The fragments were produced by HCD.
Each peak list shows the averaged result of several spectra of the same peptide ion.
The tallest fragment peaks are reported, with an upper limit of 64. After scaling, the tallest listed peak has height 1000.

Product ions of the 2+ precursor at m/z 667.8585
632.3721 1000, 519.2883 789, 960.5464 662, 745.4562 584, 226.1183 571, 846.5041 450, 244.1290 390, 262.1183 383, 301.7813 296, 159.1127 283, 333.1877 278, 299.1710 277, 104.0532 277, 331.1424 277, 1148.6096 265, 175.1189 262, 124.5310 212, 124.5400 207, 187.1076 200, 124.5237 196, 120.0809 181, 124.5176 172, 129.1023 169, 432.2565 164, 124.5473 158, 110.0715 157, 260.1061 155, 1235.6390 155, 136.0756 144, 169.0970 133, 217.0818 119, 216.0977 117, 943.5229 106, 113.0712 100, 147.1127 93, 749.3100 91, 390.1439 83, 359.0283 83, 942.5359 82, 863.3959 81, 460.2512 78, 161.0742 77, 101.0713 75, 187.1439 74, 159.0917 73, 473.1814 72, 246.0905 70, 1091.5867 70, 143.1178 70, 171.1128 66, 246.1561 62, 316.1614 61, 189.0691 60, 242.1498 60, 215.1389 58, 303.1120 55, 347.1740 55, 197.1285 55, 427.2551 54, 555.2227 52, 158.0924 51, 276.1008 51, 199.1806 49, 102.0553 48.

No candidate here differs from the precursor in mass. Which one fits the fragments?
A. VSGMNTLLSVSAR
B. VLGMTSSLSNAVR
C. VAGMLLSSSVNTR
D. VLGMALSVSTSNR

Candidate A: VSGMNTLLSVSAR. Match counts for b and y ions: 14 for A, 2 for B, 3 for C and 2 for D.

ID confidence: 0.99
Assignments: imm(M) (104.05); y(1)-NH3 (158.09); a(2) (159.11); internal-GM-CO (161.07); b(2)-H2O (169.10); y(1) (175.12); b(2) (187.11); internal-TL-CO (187.14); internal-GM (189.07); internal-TL-H2O (197.13); internal-TL (215.14); internal-NT (216.10); b(3)-H2O (226.12); b(3) (244.13); internal-MN (246.09); y(2) (246.16); internal-SGM (276.10); internal-GMN (303.11); y(3)-NH3 (316.16); y(3) (333.19); internal-SGMN (390.14); y(4) (432.26); y(5) (519.29); y(6) (632.37); y(7) (745.46); y(8) (846.50); y(9)-H2O (942.54); y(9)-NH3 (943.52); y(9) (960.55); y(10) (1091.59); y(11) (1148.61); y(12) (1235.64)